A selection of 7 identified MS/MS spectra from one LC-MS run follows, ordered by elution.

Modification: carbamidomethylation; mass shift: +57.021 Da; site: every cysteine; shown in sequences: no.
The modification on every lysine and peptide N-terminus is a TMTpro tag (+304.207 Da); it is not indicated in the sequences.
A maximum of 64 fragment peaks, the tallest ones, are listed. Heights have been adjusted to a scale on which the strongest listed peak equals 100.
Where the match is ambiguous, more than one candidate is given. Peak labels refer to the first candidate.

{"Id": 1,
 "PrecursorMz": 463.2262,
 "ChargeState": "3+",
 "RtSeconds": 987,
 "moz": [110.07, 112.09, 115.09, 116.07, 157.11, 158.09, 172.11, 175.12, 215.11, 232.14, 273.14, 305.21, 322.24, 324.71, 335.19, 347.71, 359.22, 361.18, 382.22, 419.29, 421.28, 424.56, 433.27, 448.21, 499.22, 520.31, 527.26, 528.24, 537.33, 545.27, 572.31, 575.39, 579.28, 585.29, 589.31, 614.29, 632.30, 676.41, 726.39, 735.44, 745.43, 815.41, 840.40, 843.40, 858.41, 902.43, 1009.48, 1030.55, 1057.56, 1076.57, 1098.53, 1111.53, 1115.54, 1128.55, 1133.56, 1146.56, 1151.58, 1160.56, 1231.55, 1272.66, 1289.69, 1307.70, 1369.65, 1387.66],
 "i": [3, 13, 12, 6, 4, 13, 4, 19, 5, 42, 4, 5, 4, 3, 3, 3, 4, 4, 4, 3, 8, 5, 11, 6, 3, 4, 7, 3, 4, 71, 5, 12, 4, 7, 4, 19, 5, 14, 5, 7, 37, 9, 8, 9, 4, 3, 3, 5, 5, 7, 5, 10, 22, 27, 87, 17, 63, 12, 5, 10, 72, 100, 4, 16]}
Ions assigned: 545.27 is y5 | 232.14 is y2 | 745.43 is b4-H3PO4 | 175.12 is y1 | 614.29 is y6-H3PO4 | 1387.66 is precursor | 676.41 is b3 | 158.09 is y1-NH3 | 112.09 is imm R-NH3 | 433.27 is b1 | 815.41 is a4 | 843.40 is b4 | 527.26 is y5-H2O | 448.21 is y4 | 215.11 is y2-NH3 | 305.21 is cleaved tag | 361.18 is y3 | 273.14 is y5^2 | 157.11 is y1-H2O | 520.31 is b2 | 1009.48 is b6-H2O | 528.24 is y5-NH3
Ranking:
1. QSRS(ph)PSEGR (firm)

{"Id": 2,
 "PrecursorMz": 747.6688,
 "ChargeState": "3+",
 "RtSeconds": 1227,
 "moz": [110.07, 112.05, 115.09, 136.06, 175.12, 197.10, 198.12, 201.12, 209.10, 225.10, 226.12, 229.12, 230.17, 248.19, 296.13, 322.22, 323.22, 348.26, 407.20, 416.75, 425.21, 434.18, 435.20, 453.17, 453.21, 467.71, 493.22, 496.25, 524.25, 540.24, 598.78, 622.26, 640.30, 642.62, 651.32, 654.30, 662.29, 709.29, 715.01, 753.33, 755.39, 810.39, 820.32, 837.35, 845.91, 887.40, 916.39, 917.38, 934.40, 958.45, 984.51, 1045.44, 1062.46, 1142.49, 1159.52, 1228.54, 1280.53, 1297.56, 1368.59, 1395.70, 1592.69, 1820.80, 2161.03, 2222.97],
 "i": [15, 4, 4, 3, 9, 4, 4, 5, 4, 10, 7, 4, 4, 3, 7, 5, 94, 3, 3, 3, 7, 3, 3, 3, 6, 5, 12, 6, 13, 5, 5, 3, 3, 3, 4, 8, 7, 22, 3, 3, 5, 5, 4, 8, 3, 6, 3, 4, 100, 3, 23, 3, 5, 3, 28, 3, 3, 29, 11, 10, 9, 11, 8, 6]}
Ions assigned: 934.40 is y8 | 1159.52 is y10 | 984.51 is b7-H3PO4 | 709.29 is y6 | 110.07 is imm H | 493.22 is y4 | 225.10 is int(SH) | 175.12 is y1 | 837.35 is y7 | 654.30 is b9^2 | 226.12 is int(PQ) | 296.13 is int(SHA) | 467.71 is y8^2 | 1062.46 is y9 | 209.10 is int(HA) | 197.10 is int(SH-CO) | 917.38 is y8-NH3 | 820.32 is y7-NH3 | 198.12 is int(PQ-CO) | 622.26 is y5 | 1045.44 is y9-NH3 | 1228.54 is y11-H3PO4 | 1142.49 is y10-NH3 | 916.39 is y8-H2O | 715.01 is precursor-H3PO4^3
Ranking:
1. VESHASS(ph)PQPQSEGTCR (good)
2. VESHAS(ph)SPQPQSEGTCR (speculative)
Too few site-determining ions to place the modification firmly.

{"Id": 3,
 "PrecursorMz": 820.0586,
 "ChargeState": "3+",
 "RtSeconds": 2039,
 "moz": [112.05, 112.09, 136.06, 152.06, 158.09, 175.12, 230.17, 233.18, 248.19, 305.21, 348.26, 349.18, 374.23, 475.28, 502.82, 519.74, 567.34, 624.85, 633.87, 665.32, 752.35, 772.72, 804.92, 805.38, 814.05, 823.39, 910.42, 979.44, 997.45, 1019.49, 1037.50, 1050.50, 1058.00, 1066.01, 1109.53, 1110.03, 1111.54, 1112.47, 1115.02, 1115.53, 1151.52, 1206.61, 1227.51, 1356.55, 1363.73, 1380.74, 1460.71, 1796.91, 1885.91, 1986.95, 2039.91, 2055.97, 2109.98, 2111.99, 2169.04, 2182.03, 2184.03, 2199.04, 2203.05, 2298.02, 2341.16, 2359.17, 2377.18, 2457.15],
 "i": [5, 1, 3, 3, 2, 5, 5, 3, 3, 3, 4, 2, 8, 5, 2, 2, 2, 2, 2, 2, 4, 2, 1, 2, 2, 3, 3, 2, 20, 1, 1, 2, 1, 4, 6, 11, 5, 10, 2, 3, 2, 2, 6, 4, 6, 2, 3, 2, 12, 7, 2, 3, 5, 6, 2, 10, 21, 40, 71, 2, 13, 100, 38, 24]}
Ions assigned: 997.45 is y10 | 1885.91 is y15 | 1112.47 is y11 | 1986.95 is y16 | 1363.73 is b7-H3PO4 | 1227.51 is y12 | 175.12 is y1 | 2109.98 is b14 | 475.28 is b2-H3PO4 | 752.35 is y7 | 1356.55 is y13 | 305.21 is cleaved tag | 910.42 is y9 | 823.39 is y8 | 567.34 is b5-H3PO4^2 | 814.05 is precursor-H2O^3 | 979.44 is y10-H2O | 624.85 is b6-H3PO4^2 | 158.09 is y1-NH3 | 1796.91 is b12-H3PO4 | 502.82 is b4-H3PO4^2 | 805.38 is y8-H2O | 665.32 is y6 | 349.18 is y3 | 804.92 is b10-H3PO4^2 | 112.09 is imm R-NH3
Ranking:
1. S(ph)TPKEDDSSASTSQSSR (good)
2. ST(ph)PKEDDSSASTSQSSR (speculative)
Too few site-determining ions to place the modification firmly.

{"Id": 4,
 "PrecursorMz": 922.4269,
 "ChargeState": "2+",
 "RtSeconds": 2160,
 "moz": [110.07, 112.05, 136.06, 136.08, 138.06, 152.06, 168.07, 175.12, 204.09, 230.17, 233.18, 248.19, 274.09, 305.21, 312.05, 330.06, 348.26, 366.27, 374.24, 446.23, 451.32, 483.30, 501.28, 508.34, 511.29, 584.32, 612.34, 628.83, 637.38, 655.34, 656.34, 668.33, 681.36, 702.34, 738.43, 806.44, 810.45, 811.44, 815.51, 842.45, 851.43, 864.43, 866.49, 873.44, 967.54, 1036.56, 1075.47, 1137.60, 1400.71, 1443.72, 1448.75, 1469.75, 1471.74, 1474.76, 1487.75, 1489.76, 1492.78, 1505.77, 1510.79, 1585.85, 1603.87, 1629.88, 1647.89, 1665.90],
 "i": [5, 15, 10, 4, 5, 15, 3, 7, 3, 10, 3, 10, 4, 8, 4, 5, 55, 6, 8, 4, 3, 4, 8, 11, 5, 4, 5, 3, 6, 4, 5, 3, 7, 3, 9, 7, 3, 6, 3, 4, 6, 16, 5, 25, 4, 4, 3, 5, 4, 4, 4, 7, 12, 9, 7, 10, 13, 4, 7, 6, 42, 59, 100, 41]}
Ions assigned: 873.44 is precursor-H3PO4^2 | 508.34 is y2 | 738.43 is y4 | 305.21 is cleaved tag | 637.38 is y3 | 511.29 is b2-H3PO4 | 866.49 is y5 | 612.34 is b3-H3PO4 | 1137.60 is y8-H3PO4 | 110.07 is imm H | 967.54 is y6 | 1036.56 is y7-H3PO4 | 451.32 is y1
Ranking:
1. S(ph)HTS(ph)TQTEGK (good)

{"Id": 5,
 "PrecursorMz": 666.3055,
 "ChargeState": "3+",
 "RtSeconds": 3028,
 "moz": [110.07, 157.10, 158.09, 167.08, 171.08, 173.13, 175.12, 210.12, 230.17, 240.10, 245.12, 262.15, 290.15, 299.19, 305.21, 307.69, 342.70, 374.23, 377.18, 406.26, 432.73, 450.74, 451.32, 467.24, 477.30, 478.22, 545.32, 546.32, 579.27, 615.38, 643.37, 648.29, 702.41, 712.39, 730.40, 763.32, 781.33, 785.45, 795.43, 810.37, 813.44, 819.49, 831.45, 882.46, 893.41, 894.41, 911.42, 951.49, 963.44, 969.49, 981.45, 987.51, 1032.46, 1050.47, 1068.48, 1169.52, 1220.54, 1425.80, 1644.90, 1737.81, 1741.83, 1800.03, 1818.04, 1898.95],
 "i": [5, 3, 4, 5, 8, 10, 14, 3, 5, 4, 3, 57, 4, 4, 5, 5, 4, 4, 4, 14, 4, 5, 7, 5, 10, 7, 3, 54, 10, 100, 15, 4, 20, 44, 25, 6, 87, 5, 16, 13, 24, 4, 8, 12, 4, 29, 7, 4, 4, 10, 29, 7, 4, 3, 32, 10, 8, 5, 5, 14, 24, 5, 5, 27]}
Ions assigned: 781.33 is y7 | 262.15 is y2 | 546.32 is b3-H3PO4 | 1068.48 is y10 | 981.45 is y9 | 894.41 is y8 | 730.40 is b5-H3PO4 | 643.37 is b4-H3PO4 | 175.12 is y1 | 406.26 is b1 | 810.37 is b5-H2O | 1169.52 is y11 | 579.27 is y5 | 477.30 is b2 | 831.45 is b6-H3PO4 | 478.22 is y4 | 911.42 is b6-H2O | 763.32 is y7-H2O | 305.21 is cleaved tag | 377.18 is y3 | 963.44 is y9-H2O | 648.29 is y6-H2O | 158.09 is y1-NH3 | 1050.47 is y10-H2O | 245.12 is y2-NH3
Ranking:
1. TAS(ph)PSTSSIDSTTDSR (firm)

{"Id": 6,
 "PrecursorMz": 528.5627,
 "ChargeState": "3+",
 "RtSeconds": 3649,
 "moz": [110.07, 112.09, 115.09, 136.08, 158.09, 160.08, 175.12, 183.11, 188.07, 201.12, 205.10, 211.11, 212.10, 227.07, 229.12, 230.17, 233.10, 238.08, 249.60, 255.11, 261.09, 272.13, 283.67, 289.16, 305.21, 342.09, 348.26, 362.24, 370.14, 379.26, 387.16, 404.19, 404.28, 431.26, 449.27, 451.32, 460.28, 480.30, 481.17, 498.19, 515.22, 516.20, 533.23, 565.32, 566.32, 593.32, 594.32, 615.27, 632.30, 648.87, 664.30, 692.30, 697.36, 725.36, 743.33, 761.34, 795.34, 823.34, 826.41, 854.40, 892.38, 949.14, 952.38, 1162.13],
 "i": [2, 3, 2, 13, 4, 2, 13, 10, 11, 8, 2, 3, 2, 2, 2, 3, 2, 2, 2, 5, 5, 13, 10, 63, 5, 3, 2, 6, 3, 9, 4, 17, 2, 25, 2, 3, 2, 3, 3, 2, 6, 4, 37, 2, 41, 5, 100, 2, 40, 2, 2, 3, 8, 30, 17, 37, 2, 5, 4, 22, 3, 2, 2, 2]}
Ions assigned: 594.32 is b3-H3PO4 | 289.16 is y2 | 632.30 is y5 | 761.34 is y6 | 533.23 is y4 | 725.36 is b4-H3PO4 | 431.26 is b2-H3PO4 | 854.40 is b5-H3PO4 | 404.19 is y3 | 743.33 is y6-H2O | 272.13 is y2-NH3 | 136.08 is imm Y | 175.12 is y1 | 201.12 is int(EV-CO) | 515.22 is y4-H2O | 362.24 is b1 | 823.34 is b4 | 261.09 is int(ME) | 305.21 is cleaved tag | 387.16 is y3-NH3 | 516.20 is y4-NH3 | 158.09 is y1-NH3 | 892.38 is y7 | 211.11 is int(EV-H2O) | 692.30 is b3 | 112.09 is imm R-NH3 | 615.27 is y5-NH3 | 952.38 is b5 | 229.12 is int(EV) | 664.30 is a3 | 795.34 is a4 | 233.10 is int(ME-CO)
Ranking:
1. GS(ph)YMEVEDNR (firm)

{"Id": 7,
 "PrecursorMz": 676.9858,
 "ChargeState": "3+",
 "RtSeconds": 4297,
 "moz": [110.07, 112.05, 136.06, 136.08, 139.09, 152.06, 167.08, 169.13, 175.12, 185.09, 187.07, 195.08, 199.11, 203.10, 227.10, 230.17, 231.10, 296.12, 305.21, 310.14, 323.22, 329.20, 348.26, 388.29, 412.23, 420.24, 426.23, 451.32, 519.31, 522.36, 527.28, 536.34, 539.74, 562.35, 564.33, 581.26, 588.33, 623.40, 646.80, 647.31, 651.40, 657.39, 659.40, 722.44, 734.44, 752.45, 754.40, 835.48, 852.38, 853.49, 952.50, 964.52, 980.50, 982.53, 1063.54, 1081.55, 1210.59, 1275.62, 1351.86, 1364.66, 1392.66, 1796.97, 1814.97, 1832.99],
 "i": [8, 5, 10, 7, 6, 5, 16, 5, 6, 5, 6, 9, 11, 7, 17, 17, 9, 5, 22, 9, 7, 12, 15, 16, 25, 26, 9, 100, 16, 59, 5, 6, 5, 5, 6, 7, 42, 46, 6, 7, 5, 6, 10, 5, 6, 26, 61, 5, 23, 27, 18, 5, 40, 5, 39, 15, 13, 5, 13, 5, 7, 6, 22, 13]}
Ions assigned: 451.32 is y1 | 522.36 is y2 | 623.40 is y3 | 588.33 is b3-H3PO4 | 853.49 is y5 | 752.45 is y4 | 420.24 is b1 | 852.38 is b5-H3PO4 | 305.21 is cleaved tag | 519.31 is b2 | 734.44 is y4-H2O | 835.48 is y5-H2O | 964.52 is y6-H2O | 982.53 is y6
Ranking:
1. DVS(ph)PS(ph)PETETAK (firm)

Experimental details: Biological source: Rattus norvegicus. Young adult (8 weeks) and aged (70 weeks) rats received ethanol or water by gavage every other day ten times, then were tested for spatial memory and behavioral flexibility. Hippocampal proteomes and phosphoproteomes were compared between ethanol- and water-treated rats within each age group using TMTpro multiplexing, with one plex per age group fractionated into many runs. Recorded for this sample: material: hippocampus; time: aged (70 weeks old at start); extract: phosphopeptide enrichment; tmt mix: ethanol gavage and water gavage rats; fraction: 11. Digestion enzyme: trypsin. Spectra from Q Exactive HF.